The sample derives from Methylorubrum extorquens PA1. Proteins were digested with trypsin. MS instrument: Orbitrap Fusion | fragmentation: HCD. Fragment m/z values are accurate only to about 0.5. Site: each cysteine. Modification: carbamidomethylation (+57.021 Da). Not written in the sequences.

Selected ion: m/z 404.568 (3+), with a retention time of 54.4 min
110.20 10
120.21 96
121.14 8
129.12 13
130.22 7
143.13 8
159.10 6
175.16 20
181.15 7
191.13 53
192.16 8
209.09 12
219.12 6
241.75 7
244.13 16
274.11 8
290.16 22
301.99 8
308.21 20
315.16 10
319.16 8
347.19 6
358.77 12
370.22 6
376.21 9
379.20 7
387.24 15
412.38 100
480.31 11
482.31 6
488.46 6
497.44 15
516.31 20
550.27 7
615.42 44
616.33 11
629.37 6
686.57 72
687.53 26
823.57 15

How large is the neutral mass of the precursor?
Multiplying (m/z − 1.00728) by 3 gives a neutral mass of 1210.682 Da.

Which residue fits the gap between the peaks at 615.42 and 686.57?
The distance between the peaks is 71.15, which fits the residue mass of alanine (A), 71.04.

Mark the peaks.
y1: 175.16
y2: 274.11
y3: 387.24
y4: 516.31
y5: 615.42
y5 2+: 308.21
y6: 686.57
y7: 823.57
y7 2+: 412.38
y9 2+: 497.44
b2: 219.12
y3-NH3: 370.22
y9-H2O 2+: 488.46
b6-H2O 2+: 290.16
a2: 191.13
imm H: 110.20
imm F: 120.21
y5 13C: 616.33
y6 13C: 687.53

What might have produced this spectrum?
AFGLHAVELVR - 99%

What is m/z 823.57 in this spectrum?
The peak at m/z 823.57 comes from y7, that is, the last 7 residues (HAVELVR), charge 1+.

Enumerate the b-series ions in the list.
b2.

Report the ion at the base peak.
m/z: 412.38 | Ion: y7 2+ | Description: the last 7 residues (HAVELVR), charge 2+